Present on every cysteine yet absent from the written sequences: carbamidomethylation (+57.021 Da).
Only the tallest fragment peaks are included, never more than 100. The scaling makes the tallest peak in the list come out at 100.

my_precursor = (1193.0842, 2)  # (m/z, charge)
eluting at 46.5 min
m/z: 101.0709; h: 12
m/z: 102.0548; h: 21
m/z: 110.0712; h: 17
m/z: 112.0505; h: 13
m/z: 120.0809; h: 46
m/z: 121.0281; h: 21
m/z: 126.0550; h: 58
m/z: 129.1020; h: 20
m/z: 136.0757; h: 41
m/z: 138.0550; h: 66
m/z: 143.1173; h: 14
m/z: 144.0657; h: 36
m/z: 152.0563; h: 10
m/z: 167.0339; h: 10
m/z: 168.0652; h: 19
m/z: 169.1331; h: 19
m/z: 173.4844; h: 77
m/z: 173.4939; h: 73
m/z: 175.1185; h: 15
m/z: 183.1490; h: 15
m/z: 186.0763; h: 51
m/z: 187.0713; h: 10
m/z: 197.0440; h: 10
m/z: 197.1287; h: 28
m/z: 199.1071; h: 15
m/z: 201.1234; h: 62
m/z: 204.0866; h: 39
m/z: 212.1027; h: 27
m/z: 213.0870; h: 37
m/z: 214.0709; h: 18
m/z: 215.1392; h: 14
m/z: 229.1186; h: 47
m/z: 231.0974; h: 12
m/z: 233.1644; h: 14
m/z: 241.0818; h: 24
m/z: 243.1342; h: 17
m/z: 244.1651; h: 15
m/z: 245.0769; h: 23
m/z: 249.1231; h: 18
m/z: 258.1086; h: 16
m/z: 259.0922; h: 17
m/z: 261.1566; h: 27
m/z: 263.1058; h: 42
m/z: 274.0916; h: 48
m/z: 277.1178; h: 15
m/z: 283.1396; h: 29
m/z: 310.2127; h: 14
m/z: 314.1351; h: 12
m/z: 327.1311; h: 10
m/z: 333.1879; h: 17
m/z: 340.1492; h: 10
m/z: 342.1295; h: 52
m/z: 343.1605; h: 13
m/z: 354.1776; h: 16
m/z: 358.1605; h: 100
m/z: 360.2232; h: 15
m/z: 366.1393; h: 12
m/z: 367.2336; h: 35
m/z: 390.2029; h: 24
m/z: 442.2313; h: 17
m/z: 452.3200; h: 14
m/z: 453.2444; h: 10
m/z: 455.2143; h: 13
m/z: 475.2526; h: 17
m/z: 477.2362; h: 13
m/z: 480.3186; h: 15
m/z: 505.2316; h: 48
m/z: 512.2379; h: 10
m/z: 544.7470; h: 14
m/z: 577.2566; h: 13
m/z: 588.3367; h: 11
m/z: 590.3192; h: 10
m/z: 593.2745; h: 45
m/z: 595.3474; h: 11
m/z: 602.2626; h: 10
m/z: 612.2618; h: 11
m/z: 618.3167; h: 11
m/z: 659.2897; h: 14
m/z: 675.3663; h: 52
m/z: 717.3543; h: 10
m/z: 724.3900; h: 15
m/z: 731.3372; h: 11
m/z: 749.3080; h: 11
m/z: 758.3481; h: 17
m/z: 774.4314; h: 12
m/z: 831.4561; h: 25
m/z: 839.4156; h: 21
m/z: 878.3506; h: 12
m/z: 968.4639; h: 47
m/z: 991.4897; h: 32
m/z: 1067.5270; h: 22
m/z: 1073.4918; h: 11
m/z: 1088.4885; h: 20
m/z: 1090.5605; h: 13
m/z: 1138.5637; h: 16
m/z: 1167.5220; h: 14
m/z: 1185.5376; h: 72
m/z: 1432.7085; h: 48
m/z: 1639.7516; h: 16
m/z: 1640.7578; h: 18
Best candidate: DIEFIYTAPSSAVCGVSLDVGGK, 0.99
Modified residues: only the fixed ones | Elemental formula: C105H165N25O36S | Share of listed intensity explained: 31% | Cleavages seen: 14 of 22 | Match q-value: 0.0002 | Protein's organism: Homo sapiens | Precursor neutral mass: 2384.154 Da
What each peak is:
102.0548	imm. E
120.0809	imm. F
129.1020	y1-H2O
136.0757	imm. Y
201.1234	a2
229.1186	b2
261.1566	y3
340.1492	b3-H2O
343.1605	int(APSS)
358.1605	b3
360.2232	y4
390.2029	int(IEF)
442.2313	int(PSSAV)
475.2526	y5
477.2362	a4
505.2316	b4
588.3367	y6
590.3192	a5
602.2626	int(PSSAVC)
618.3167	b5
675.3663	y7
774.4314	y8
831.4561	y9
991.4897	y10
1090.5605	y11
1432.7085	y15

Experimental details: Taxon: Homo sapiens. Conditions of this sample: strain: SH-SY5Y; material: conditioned culture medium (secretome); genotype: wild type; medium: serum-free RPMI. Digestion was done with trypsin. Acquired on Orbitrap Fusion with HCD.